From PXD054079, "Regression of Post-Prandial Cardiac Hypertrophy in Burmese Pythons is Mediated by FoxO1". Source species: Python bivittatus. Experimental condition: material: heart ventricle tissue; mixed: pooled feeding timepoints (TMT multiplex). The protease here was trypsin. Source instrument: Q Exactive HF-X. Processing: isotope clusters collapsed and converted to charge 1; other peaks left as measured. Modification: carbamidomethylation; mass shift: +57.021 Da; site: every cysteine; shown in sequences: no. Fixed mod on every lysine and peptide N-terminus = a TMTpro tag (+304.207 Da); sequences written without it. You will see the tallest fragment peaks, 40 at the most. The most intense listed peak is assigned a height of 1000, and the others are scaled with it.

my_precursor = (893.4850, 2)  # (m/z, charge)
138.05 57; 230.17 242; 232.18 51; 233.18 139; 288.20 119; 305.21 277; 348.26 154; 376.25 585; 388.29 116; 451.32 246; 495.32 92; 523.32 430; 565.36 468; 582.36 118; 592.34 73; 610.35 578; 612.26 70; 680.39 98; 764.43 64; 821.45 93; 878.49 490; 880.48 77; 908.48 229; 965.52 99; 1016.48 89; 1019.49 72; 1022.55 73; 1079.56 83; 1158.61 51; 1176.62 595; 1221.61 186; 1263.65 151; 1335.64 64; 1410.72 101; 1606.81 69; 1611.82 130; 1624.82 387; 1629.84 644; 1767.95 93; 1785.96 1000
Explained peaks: 451.32 is y1, 565.36 is y2, 680.39 is y3, 878.49 is y5, 965.52 is y6, 1079.56 is y8, 1176.62 is y9, 1263.65 is y10, 1410.72 is y11, 376.25 is b1, 523.32 is b2, 610.35 is b3, 764.43 is b5, 821.45 is b6, 908.48 is b7, 1221.61 is b10, 1335.64 is b11, 1158.61 is y9-H2O, 592.34 is b3-H2O, 348.26 is a1, 495.32 is a2, 582.36 is a3, 880.48 is a7, 1785.96 is precursor, 305.21 is intact tag
Top candidate: AFSPGGSPTDNK
Certainty: 0.99
Modified residues: only the fixed ones; Formula: C66[13C]14H126N16[15N]4O25; Calculated monoisotopic mass: 1784.9554 Da; Precursor mass error: +0.0 ppm; Bond coverage: 10 of 11; Source protein: PDZ and LIM domain protein 4 (PDLIM4, A0A9F2R0F8); Protein's organism: Python bivittatus; Measured neutral mass: 1784.955 Da; Peptide ends: one end was not made by the enzyme